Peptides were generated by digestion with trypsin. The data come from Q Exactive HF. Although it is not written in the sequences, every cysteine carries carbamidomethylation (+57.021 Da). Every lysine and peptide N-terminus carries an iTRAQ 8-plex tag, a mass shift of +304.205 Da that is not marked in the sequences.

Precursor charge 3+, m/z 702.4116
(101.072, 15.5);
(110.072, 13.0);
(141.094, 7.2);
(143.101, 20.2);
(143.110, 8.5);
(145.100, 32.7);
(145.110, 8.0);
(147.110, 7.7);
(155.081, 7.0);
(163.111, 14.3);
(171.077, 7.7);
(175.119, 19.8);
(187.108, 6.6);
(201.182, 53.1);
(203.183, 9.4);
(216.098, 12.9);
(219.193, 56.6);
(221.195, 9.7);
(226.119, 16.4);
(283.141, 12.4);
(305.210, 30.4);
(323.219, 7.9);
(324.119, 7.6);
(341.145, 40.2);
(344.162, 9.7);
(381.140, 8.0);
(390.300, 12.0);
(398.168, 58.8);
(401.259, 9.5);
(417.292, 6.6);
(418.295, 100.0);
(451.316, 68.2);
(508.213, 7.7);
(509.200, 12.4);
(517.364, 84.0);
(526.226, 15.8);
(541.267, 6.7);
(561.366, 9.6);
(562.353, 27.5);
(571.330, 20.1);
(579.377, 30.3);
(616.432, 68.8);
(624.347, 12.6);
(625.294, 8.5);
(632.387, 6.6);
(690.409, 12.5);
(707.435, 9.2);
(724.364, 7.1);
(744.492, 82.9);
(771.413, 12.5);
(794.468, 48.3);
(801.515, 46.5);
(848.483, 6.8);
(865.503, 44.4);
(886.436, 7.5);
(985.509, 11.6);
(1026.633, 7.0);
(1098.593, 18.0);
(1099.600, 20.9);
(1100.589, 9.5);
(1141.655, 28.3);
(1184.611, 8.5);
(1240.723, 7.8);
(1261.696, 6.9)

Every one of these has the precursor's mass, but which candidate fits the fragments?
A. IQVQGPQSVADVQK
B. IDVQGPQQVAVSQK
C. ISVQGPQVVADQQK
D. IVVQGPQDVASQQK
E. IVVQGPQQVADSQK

The peptide is IVVQGPQDVASQQK (D).

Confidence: 99%
Peaks accounted for:
* 101.072 = Q immonium
* 155.081 = int GP
* 216.098 = int SQ
* 226.119 = int PQ
* 283.141 = int QGP
* 341.145 = int PQD
* 390.300 = a1+
* 398.168 = int GPQD
* 418.295 = b1+
* 451.316 = y1+
* 517.364 = b2+
* 561.366 = y2-H2O+
* 562.353 = y2-NH3+
* 579.377 = y2+
* 616.432 = b3+
* 690.409 = y3-NH3+
* 707.435 = y3+
* 744.492 = b4+
* 794.468 = y4+
* 801.515 = b5+
* 848.483 = y5-NH3+
* 865.503 = y5+
* 1026.633 = b7+
* 1141.655 = b8+
* 1240.723 = b9+